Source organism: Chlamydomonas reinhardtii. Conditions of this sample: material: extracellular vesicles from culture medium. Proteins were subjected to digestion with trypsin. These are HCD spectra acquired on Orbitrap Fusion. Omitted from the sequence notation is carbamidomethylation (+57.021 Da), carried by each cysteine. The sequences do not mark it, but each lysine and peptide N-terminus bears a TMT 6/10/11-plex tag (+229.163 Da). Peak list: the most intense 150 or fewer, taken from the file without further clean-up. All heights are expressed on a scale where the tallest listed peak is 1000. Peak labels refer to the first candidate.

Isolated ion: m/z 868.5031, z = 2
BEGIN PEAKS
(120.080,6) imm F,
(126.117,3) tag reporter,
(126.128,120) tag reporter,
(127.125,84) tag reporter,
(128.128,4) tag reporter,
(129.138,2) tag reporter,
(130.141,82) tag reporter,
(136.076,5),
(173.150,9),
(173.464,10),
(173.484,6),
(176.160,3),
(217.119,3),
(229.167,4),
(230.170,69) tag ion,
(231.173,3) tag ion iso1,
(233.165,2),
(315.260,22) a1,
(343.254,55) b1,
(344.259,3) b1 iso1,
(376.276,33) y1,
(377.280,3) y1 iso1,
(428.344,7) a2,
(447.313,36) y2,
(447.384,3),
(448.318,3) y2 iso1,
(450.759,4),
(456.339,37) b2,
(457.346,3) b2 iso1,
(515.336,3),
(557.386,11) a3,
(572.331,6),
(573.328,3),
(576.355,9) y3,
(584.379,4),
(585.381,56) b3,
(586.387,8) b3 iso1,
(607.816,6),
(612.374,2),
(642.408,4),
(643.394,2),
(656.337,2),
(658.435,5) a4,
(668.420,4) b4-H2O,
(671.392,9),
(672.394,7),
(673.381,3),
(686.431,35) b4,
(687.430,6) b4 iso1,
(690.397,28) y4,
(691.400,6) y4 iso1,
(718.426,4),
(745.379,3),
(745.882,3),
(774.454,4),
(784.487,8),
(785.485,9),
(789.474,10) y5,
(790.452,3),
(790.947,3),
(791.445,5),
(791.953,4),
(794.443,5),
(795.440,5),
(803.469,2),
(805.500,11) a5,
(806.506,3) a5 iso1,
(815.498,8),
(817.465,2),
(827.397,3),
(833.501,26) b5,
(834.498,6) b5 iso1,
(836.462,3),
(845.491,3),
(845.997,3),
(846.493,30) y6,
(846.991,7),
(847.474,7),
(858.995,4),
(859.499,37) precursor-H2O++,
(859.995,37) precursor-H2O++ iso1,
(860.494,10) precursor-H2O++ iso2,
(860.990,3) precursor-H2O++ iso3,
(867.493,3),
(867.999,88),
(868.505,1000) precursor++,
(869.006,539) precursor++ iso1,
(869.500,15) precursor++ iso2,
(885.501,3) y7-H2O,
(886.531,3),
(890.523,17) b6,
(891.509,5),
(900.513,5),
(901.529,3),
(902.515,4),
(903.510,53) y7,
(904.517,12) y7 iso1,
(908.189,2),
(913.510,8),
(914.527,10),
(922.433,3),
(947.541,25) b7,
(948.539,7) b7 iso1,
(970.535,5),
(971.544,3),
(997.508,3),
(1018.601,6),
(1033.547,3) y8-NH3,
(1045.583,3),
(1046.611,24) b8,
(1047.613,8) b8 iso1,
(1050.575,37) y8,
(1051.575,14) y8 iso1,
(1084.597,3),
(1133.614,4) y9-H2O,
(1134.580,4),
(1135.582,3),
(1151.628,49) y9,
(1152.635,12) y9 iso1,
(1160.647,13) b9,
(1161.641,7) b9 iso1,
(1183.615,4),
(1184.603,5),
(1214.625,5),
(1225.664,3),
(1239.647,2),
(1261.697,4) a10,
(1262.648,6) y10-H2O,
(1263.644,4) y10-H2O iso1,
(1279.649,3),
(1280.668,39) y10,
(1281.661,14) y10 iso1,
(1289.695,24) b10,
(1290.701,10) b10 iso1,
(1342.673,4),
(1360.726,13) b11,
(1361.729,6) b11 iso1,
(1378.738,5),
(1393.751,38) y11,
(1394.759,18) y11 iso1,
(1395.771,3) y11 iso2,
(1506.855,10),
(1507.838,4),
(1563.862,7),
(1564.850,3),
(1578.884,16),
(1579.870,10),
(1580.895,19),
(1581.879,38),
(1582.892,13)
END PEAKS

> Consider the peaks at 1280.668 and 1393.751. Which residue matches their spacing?
A residue mass of 113.084, that of leucine or isoleucine (L/I), matches the observed gap of 113.083.

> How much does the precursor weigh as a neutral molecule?
Computed: 1734.992 Da. Method: (m/z − 1.00728) × 2.

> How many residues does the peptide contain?
12 residues long.

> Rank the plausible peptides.
LLETFGGVNEAK
Est. probability: 99%
Alternative assignments: none found

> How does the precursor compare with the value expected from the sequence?
By calculation the m/z is 868.5034, which means an error of -0.3 ppm.